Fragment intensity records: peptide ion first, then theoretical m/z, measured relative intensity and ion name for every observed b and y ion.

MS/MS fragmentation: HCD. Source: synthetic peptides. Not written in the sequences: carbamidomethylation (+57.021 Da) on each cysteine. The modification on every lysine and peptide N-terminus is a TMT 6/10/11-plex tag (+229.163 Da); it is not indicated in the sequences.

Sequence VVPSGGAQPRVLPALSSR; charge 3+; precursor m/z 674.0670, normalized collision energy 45
```text
[175.1190, 52] "y1"
[262.1510, 9] "y2"
[315.6821, 2] "y6^2"
[329.2386, 100] "b1"
[349.1830, 7] "y3"
[428.3070, 72] "b2"
[462.2671, 6] "y4"
[533.3042, 6] "y5"
[548.3353, 6] "y10^2"
[589.8458, 10] "b10^2"
[612.3918, 6] "b4"
[630.3569, 48] "y6"
[639.3800, 5] "b11^2"
[669.4133, 5] "b5"
[695.9221, 11] "b12^2"
[704.9046, 4] "y14^2"
[726.4348, 33] "b6"
[743.4410, 18] "y7"
[744.4484, 10] "b13^2"
[748.4206, 4] "y15^2"
[779.9670, 10] "b14^2"
[796.9470, 19] "y16^2"
[797.4719, 28] "b7"
[842.5094, 18] "y8"
[846.4812, 8] "y17^2"
[923.5410, 4] "b17^2"
[925.5305, 11] "b8"
[1022.5832, 2] "b9"
```

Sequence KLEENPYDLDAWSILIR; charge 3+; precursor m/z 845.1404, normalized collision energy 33
```text
[175.1190, 34] "y1"
[288.2030, 6] "y2"
[294.2177, 6] "b1^2"
[301.2052, 5] "y5^2"
[350.7597, 6] "b2^2"
[401.2871, 14] "y3"
[415.2810, 27] "b3^2"
[479.8023, 36] "b4^2"
[514.3712, 3] "y4"
[536.8238, 100] "b5^2"
[585.3502, 24] "b6^2"
[587.4281, 6] "b1"
[601.4032, 21] "y5"
[666.8818, 19] "b7^2"
[724.3953, 81] "b8^2"
[731.3904, 3] "y12^2"
[780.9373, 11] "b9^2"
[787.4825, 22] "y6"
[829.5547, 5] "b3"
[838.4508, 38] "b10^2"
[858.5196, 51] "y7"
[873.9694, 16] "b11^2"
[958.5974, 8] "b4"
[973.5466, 32] "y8"
[1072.6403, 34] "b5"
[1086.6306, 32] "y9"
[1180.1511, 4] "b16^2"
[1201.6576, 23] "y10"
[1364.7208, 7] "y11"
[1447.7833, 4] "b8"
[1461.7737, 16] "y12"
```

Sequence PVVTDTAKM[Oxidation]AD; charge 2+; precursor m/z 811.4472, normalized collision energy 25
```text
[426.2914, 59] "b2"
[525.3598, 59] "b3"
[626.4075, 24] "b4"
[635.8922, 41] "b8^2"
[709.4099, 35] "b9^2"
[741.4344, 100] "b5"
[744.9285, 82] "b10^2"
[842.4821, 6] "b6"
[881.4600, 59] "y6"
[913.5192, 12] "b7"
[996.4869, 6] "y7"
[1097.5345, 24] "y8"
[1196.6030, 12] "y9"
```

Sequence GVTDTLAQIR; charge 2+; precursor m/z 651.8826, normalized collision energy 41
```text
[175.1190, 100] "y1"
[287.1917, 50] "b1"
[288.2030, 13] "y2"
[386.2601, 30] "b2"
[416.2616, 23] "y3"
[487.2987, 23] "y4"
[600.3828, 7] "y5"
[602.3347, 81] "b4"
[701.4304, 71] "y6"
[703.3824, 75] "b5"
[816.4664, 42] "b6"
[887.5035, 30] "b7"
[917.5051, 12] "y8"
[1015.5621, 12] "b8"
[1016.5735, 10] "y9"
```

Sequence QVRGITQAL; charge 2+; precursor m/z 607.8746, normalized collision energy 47
```text
[132.1019, 47] "y1"
[203.1390, 15] "y2"
[335.7135, 18] "b4^2"
[358.2288, 100] "b1"
[392.2556, 5] "b5^2"
[432.2453, 1] "y4"
[442.7794, 10] "b6^2"
[457.2972, 52] "b2"
[506.8087, 19] "b7^2"
[542.3273, 3] "b8^2"
[613.3983, 7] "b3"
[670.4198, 5] "b4"
[758.4519, 4] "y7"
[783.5038, 3] "b5"
[857.5203, 11] "y8"
[884.5515, 7] "b6"
[1012.6101, 5] "b7"
```

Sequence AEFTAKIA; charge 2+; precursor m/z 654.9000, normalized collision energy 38
```text
[301.2073, 47] "b1"
[430.2499, 71] "b2"
[553.8342, 100] "b6^2"
[560.3969, 27] "y3"
[577.3184, 32] "b3"
[610.3762, 41] "b7^2"
[631.4340, 31] "y4"
[678.3660, 39] "b4"
[732.4817, 27] "y5"
[749.4031, 30] "b5"
[879.5501, 27] "y6"
[1008.5927, 21] "y7"
```

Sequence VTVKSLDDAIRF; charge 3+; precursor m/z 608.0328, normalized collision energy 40
```text
[166.0863, 5] "y1"
[322.1874, 6] "y2"
[329.2386, 22] "b1"
[430.2863, 11] "b2"
[435.2714, 2] "y3"
[443.8099, 15] "b4^2"
[487.3260, 11] "b5^2"
[506.3085, 51] "y4"
[529.3547, 10] "b3"
[543.8680, 4] "b6^2"
[601.3815, 32] "b7^2"
[621.3355, 32] "y5"
[647.3718, 5] "y9^2"
[658.8950, 100] "b8^2"
[694.4135, 35] "b9^2"
[696.9061, 3] "y10^2"
[736.3624, 4] "y6"
[747.4299, 13] "y11^2"
[750.9555, 14] "b10^2"
[849.4465, 3] "y7"
[936.4785, 7] "y8"
[1293.7365, 1] "y9"
[1493.8525, 2] "y11"
```

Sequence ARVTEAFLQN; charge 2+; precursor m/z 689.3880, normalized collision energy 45
```text
[133.0608, 25] "y1"
[261.1194, 7] "y2"
[301.2073, 13] "b1"
[393.7372, 100] "b5^2"
[429.2558, 73] "b6^2"
[457.3084, 17] "b2"
[502.7899, 40] "b7^2"
[556.3768, 3] "b3"
[559.3320, 5] "b8^2"
[657.4245, 6] "b4"
[786.4671, 70] "b5"
[857.5042, 49] "b6"
[1004.5726, 26] "b7"
[1117.6567, 3] "b8"
```

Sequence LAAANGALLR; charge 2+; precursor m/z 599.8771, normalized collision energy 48
```text
[175.1190, 100] "y1"
[288.2030, 10] "y2"
[343.2543, 50] "b1"
[401.2871, 5] "y3"
[414.2914, 50] "b2"
[472.3242, 4] "y4"
[485.3285, 64] "b3"
[529.3456, 9] "y5"
[556.3656, 50] "b4"
[643.3886, 7] "y6"
[670.4086, 24] "b5"
[714.4257, 7] "y7"
[727.4300, 62] "b6"
[785.4628, 10] "y8"
[798.4671, 33] "b7"
[856.4999, 18] "y9"
[911.5512, 3] "b8"
```

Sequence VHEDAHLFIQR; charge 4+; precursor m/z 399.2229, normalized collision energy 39
```text
[175.1190, 54] "y1"
[233.6524, 19] "b2^2"
[298.1737, 11] "b3^2"
[303.1775, 38] "y2"
[306.8259, 3] "b6^3"
[329.2386, 62] "b1"
[355.6872, 100] "b4^2"
[391.2057, 22] "b5^2"
[407.2401, 5] "y6^2"
[416.2616, 70] "y3"
[459.7352, 22] "b6^2"
[466.2975, 30] "b2"
[516.2772, 3] "b7^2"
[563.3300, 86] "y4"
[595.3401, 8] "b3"
[676.4141, 27] "y5"
[710.3671, 81] "b4"
[781.4042, 57] "b5"
```

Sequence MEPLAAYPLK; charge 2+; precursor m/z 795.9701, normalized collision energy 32
```text
[361.2107, 30] "b1"
[376.2757, 35] "y1"
[489.3598, 3] "y2"
[490.2533, 89] "b2"
[551.3471, 1] "y8^2"
[586.4125, 100] "y3"
[587.3060, 7] "b3"
[700.3901, 18] "b4"
[749.4759, 32] "y4"
[771.4272, 28] "b5"
[820.5130, 21] "y5"
[842.4644, 39] "b6"
[891.5501, 15] "y6"
[1004.6342, 3] "y7"
[1005.5276, 32] "b7"
[1101.6869, 38] "y8"
[1215.6646, 4] "b9"
[1230.7295, 7] "y9"
```

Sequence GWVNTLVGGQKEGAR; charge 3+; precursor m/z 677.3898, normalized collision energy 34
```text
[175.1190, 89] "y1"
[246.1561, 4] "y2"
[287.1917, 44] "b1"
[303.1775, 100] "y3"
[395.2426, 7] "y5^2"
[432.2201, 13] "y4"
[459.2719, 9] "y6^2"
[473.2710, 49] "b2"
[487.7827, 18] "y7^2"
[516.2934, 40] "y8^2"
[565.8276, 40] "y9^2"
[572.3394, 49] "b3"
[622.3696, 22] "y10^2"
[672.8935, 18] "y11^2"
[686.3823, 51] "b4"
[729.9149, 36] "y12^2"
[779.4492, 29] "y13^2"
[787.4300, 64] "b5"
[789.4780, 7] "y5"
[799.9746, 11] "b11^2"
[864.4958, 42] "b12^2"
[872.4888, 18] "y14^2"
[893.0066, 9] "b13^2"
[900.5141, 40] "b6"
[917.5366, 2] "y6"
[928.5251, 42] "b14^2"
[974.5580, 11] "y7"
[999.5825, 9] "b7"
[1031.5795, 42] "y8"
[1056.6040, 4] "b8"
[1113.6254, 9] "b9"
[1130.6479, 22] "y9"
[1243.7321, 4] "y10"
[1458.8226, 2] "y12"
```

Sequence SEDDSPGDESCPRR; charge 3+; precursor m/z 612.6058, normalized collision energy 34
```text
[175.1190, 11] "y1"
[214.6400, 3] "y3^2"
[294.6554, 2] "y4^2"
[317.2022, 2] "b1"
[338.1714, 17] "y5^2"
[402.6927, 61] "y6^2"
[428.2728, 3] "y3"
[446.2448, 3] "b2"
[460.2061, 2] "y7^2"
[488.7169, 2] "y8^2"
[537.2433, 11] "y9^2"
[561.2718, 15] "b3"
[580.7593, 100] "y10^2"
[638.2728, 20] "y11^2"
[676.2987, 51] "b4"
[695.7863, 3] "y12^2"
[763.3307, 20] "b5"
[831.3492, 9] "b13^2"
[917.4050, 2] "b7"
[1032.4319, 10] "b8"
[1161.4745, 2] "b9"
```